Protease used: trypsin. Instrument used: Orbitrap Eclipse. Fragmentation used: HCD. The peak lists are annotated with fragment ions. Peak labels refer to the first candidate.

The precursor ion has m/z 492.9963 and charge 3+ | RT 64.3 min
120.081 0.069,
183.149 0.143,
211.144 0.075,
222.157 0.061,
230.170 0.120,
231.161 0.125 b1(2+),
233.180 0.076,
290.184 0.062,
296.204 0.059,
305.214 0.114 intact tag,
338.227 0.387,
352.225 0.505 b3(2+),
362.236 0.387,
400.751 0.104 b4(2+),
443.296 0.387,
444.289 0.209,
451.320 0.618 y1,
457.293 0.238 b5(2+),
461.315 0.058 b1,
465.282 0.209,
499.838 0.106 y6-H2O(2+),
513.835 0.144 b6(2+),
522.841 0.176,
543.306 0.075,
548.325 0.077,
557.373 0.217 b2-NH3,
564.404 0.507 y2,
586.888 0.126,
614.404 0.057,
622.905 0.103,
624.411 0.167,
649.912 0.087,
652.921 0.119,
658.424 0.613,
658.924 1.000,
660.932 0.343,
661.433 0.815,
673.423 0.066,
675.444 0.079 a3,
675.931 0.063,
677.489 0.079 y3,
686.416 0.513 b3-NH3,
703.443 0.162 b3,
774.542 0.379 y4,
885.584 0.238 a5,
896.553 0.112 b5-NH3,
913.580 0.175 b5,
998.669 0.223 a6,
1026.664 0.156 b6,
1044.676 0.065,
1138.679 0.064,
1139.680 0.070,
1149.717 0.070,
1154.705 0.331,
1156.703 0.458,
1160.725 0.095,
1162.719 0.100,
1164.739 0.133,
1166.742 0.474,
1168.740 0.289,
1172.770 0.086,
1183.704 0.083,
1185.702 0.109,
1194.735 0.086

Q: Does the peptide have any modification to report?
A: Yes, this peptide carries a TMTpro tag on the N-terminus and a TMTpro tag on K7.

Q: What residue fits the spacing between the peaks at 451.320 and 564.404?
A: A gap of 113.084 fits leucine or isoleucine (L/I), residue mass 113.084.

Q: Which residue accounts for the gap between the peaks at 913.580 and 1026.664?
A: The gap amounts to 113.084; the matching residue is leucine or isoleucine (L/I) at residue mass 113.084.

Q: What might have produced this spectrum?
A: [+304.2071]-RLEPIIK[+304.2071]
Conf.: 99%

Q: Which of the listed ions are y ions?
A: y1, y2, y3 and y4.

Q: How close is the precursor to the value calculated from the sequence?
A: The calculated m/z comes out at 492.9968, for an error of -1.0 ppm.